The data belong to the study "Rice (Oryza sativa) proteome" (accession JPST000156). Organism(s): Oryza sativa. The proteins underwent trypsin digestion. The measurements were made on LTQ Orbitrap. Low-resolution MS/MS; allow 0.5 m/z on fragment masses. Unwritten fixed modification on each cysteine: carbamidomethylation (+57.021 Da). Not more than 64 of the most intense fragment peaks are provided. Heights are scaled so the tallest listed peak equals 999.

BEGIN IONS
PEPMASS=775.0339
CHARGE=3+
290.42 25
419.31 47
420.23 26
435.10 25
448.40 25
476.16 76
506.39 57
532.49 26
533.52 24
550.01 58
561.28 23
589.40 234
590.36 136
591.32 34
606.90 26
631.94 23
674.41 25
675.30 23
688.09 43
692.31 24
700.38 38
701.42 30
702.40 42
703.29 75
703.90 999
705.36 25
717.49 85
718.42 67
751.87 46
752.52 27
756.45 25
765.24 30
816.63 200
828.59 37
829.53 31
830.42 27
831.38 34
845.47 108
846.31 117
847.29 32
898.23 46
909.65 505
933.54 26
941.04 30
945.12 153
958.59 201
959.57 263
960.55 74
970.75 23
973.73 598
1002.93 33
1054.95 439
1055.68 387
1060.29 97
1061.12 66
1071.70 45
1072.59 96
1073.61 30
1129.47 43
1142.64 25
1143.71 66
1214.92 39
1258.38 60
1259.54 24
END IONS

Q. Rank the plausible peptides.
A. DVYGAWEQYLGLEHTDTTPK
Confidence: 0.99

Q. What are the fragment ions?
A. 435.10 (b4) | 506.39 (b5) | 550.01 (y10^2+) | 561.28 (y5) | 688.09 (y12^2+) | 692.31 (b6) | 703.90 (y18^3+) | 751.87 (y13^2+) | 816.63 (y14^2+) | 831.38 (b14^2+) | 909.65 (y15^2+) | 945.12 (y16^2+) | 973.73 (y17^2+) | 1054.95 (y18^2+)

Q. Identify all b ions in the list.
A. b4, b5, b6 and b14.

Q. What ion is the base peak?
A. Peak m/z 703.90 -> y18^3+: the last 18 residues (YGAWEQYLGLEHTDTTPK), charge 3+.

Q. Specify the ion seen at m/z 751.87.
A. m/z 751.87 = y13^2+; the last 13 residues (QYLGLEHTDTTPK), charge 2+.

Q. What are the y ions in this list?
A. y5, y10, y12, y13, y14, y15, y16, y17 and y18.